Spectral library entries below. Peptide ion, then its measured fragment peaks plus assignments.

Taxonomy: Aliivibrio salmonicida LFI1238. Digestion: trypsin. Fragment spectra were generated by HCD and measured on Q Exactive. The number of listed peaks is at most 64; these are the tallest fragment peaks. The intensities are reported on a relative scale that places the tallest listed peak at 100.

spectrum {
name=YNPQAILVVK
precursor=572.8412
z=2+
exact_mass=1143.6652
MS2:
84.045  3% "imm. Q-NH3"; 84.081  5% "imm. K-NH3"; 86.097  16% "imm. L/I"; 87.056  2% "imm. N"; 91.055  2%; 101.071  3% "imm. Q"; 115.087  7%; 119.049  3%; 120.081  2%; 129.102  9% "y1-H2O";
130.086  9% "y1-NH3"; 136.076  100% "imm. Y"; 138.055  3%; 147.044  5%; 147.113  15% "y1"; 167.045  2%; 171.149  3%; 175.119  4%; 182.129  3%; 183.113  5%;
185.092  6%; 185.165  2%; 191.081  4%; 198.124  5% "int. PQ-CO"; 200.139  5%; 201.123  7%; 203.103  3%; 210.124  2%; 226.118  18% "int. PQ"; 229.118  2%;
233.092  27%; 235.144  22%; 246.181  9% "y2"; 250.118  5% "a2"; 261.087  11% "b2-NH3"; 263.138  3%; 278.113  13% "b2"; 284.160  3%; 297.155  12% "int. PQA"; 298.212  3% "int. AIL";
310.176  3%; 345.249  3% "y3"; 382.244  3%; 397.280  3% "int. AILV"; 409.244  2%; 410.239  10% "int. PQAI"; 423.247  5%; 425.773  5% "y8-NH3^2"; 434.286  25% "y8^2"; 458.333  5% "y4";
474.282  2%; 506.308  4%; 523.324  8% "int. PQAIL"; 622.392  6% "int. PQAILV"; 642.454  10% "y6"; 669.371  3%; 718.387  3%; 721.458  2%; 753.486  2% "y7-NH3"; 770.418  3%;
770.511  3% "y7"; 845.487  4%; 867.565  11% "y8"; 884.462  9%
}
Chance of being right: 99%

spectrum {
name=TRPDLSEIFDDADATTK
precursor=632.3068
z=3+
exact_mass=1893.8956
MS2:
133.043  2%; 136.076  6%; 147.113  7% "y1"; 159.077  3% "int. DA-CO"; 173.129  4% "int. LS-CO"; 175.119  5%; 183.113  2% "int. LS-H2O"; 185.092  3% "int. PD-CO"; 186.087  3%; 187.071  4% "int. DA";
197.129  2%; 199.071  7% "int. SE-H2O"; 201.123  6% "int. LS"; 213.087  6% "int. PD"; 215.139  3%; 217.081  4% "int. SE"; 217.096  5%; 229.119  2% "int. DL"; 230.150  3% "y2-H2O"; 231.061  2% "int. DD";
233.165  6% "int. IF-CO"; 235.108  6% "int. FD-CO"; 241.129  9% "b2-NH3"; 242.150  2%; 248.160  9% "y2"; 258.156  7% "b2"; 261.160  2% "int. IF"; 263.103  9% "int. FD"; 278.166  2%; 302.098  5% "int. DDA";
326.171  3% "int. PDL"; 326.674  5% "b6-H2O^2"; 349.208  12% "y3"; 378.129  5% "int. FDD"; 391.195  7% "b7-H2O^2"; 400.201  3% "b7^2"; 402.236  3% "y4-H2O"; 417.125  3% "int. DDAD"; 420.245  14% "y4"; 456.743  2% "b8^2";
470.236  19% "b4"; 488.163  3%; 535.273  9% "y5"; 571.198  2%; 583.320  13% "b5"; 606.309  14% "y6"; 652.341  13% "b6-H2O"; 670.352  11% "b6"; 721.336  21% "y7"; 729.381  2%;
731.369  3%; 771.399  16% "a7"; 781.383  4% "b7-H2O"; 799.394  100% "b7"; 818.353  3% "y8-H2O"; 836.363  38% "y8"; 857.430  2%; 884.484  8% "a8"; 912.478  28% "b8"; 965.424  4% "y9-H2O";
983.432  31% "y9"; 989.496  7%; 1096.516  3% "y10"; 1117.591  2%
}
Chance of being right: 99%

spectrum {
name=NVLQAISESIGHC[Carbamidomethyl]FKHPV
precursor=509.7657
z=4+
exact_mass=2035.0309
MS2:
141.102  12%; 157.133  9%; 159.092  8%; 169.097  14%; 173.128  10%; 175.119  10%; 185.129  5%; 185.165  6%; 186.124  66% "a2"; 189.087  9%;
191.118  10%; 195.088  6%; 199.071  5%; 200.139  8%; 201.123  6%; 214.119  28% "b2"; 215.139  100% "y2"; 217.082  13%; 219.113  9%; 225.123  8%;
231.124  18%; 233.165  28%; 235.119  6%; 242.150  23%; 261.160  9%; 262.118  21%; 268.165  5%; 286.103  9% "int. SES-H2O"; 289.161  21%; 304.114  8% "int. SES";
313.187  14% "int. LQA"; 313.708  9%; 327.202  14% "b3"; 334.187  8% "y3-H2O"; 351.202  5%; 352.198  9% "y3"; 404.188  11%; 445.709  6%; 455.261  7% "b4"; 491.239  12% "y8^2";
502.252  5%; 502.752  6%; 526.298  18% "b5"; 547.781  5% "y9^2"; 555.250  8%; 559.271  6%; 583.258  6%; 590.268  13%; 591.303  10% "y10^2"; 597.851  15%;
632.806  7%; 633.308  10%; 643.372  6%; 655.820  5% "y11^2"; 699.335  22% "y12^2"; 705.294  9%; 749.328  15%; 787.393  6% "y6"; 791.395  7% "y14^2"; 862.413  5%;
890.411  13%; 949.445  8%; 981.474  8% "y8"; 1165.521  15%
}
Chance of being right: 99%